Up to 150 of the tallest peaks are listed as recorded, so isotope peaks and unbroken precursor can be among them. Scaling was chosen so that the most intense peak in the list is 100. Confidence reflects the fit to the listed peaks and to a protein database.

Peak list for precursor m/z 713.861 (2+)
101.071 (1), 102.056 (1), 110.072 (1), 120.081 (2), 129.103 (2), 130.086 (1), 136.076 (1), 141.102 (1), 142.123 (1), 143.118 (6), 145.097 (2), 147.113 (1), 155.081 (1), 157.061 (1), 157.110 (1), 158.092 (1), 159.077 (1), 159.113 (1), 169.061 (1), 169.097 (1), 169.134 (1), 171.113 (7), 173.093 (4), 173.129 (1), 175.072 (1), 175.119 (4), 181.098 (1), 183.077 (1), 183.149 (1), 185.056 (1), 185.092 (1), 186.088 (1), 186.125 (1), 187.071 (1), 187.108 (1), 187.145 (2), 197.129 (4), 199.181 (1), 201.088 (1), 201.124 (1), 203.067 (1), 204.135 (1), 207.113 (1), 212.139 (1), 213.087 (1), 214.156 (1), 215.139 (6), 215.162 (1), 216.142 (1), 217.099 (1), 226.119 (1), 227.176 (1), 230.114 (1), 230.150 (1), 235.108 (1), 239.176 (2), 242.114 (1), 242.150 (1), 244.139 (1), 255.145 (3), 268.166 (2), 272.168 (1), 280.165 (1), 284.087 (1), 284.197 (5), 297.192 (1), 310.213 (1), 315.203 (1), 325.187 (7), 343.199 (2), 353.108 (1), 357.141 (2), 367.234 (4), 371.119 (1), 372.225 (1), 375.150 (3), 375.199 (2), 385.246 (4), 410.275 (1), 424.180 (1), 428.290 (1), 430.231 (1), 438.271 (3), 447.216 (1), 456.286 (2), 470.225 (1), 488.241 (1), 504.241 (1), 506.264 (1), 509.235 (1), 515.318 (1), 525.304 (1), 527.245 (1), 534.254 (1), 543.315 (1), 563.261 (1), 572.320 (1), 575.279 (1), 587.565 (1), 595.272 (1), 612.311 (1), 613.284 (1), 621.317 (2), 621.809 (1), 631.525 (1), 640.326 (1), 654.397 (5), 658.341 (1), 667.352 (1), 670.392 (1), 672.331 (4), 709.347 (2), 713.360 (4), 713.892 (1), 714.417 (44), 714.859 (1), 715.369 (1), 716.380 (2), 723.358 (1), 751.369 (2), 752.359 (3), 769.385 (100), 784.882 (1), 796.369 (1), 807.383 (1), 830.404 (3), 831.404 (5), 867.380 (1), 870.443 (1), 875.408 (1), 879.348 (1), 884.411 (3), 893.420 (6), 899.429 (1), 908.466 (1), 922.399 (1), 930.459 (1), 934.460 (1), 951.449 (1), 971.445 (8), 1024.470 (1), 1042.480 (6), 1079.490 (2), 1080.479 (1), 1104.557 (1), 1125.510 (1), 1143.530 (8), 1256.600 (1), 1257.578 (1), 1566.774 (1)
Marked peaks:
175.119 → y1
375.199 → y3
504.241 → y4
575.279 → y5
672.331 → y6
769.385 → y7
884.411 → y8
971.445 → y9
1042.480 → y10
1143.530 → y11
171.113 → b2
284.197 → b3
385.246 → b4
456.286 → b5
543.315 → b6
658.341 → b7
157.110 → y1-H2O
158.092 → y1-NH3
751.369 → y7-H2O
752.359 → y7-NH3
867.380 → y8-NH3
1024.470 → y10-H2O
1125.510 → y11-H2O
563.261 → y11-H2O++
367.234 → b4-H2O
438.271 → b5-H2O
525.304 → b6-H2O
640.326 → b7-H2O
143.118 → a2
428.290 → a5
515.318 → a6
141.102 → int. PA-CO
145.097 → int. TA-CO
155.081 → int. TA-H2O
159.077 → int. AS
169.097 → int. PA
173.093 → int. TA
175.072 → int. SD-CO
183.077 → int. AE-H2O
185.056 → int. SD-H2O
185.092 → int. DP-CO
187.145 → int. IT-CO
197.129 → int. IT-H2O
199.181 → int. II-CO
201.088 → int. AE
203.067 → int. SD
213.087 → int. DP
215.139 → int. IT
227.176 → int. II
375.150 → int. TASD
595.272 → int. PPAEAE
102.056 → imm E
216.142 → int. IT iso1
Assignment: GIITASDPPAEAER (near certain, 99%)
Mods: none; Chemical formula: C60H99N17O23; Protein match: Orotidine 5'-phosphate decarboxylase (SMACR_07225, A0A8S8ZL45); Position in protein: 366-379; Neutral mass: 1425.707 Da; Order not shown by the fragments: G1-I2, A12-E13

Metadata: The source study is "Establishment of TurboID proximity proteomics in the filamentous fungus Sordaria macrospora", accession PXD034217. Species of origin: Sordaria macrospora. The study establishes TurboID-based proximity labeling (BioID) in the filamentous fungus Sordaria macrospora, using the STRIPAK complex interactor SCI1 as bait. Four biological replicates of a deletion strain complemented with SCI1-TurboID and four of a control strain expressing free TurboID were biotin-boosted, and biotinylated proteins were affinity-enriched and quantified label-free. Sample details: material: mycelium; medium: Sordaria Westergaard's medium with 50 nM biotin and 40 mg/L arginine; time: 4 days growth; treatment: biotin boost 10 µM, 30 min; extract: biotin affinity purification (Strep-Tactin). The proteins underwent trypsin digestion. Acquisition instrument: Q Exactive HF. Peaks come from MaxQuant's processed lists, in which most multiply charged fragments are given as 1+.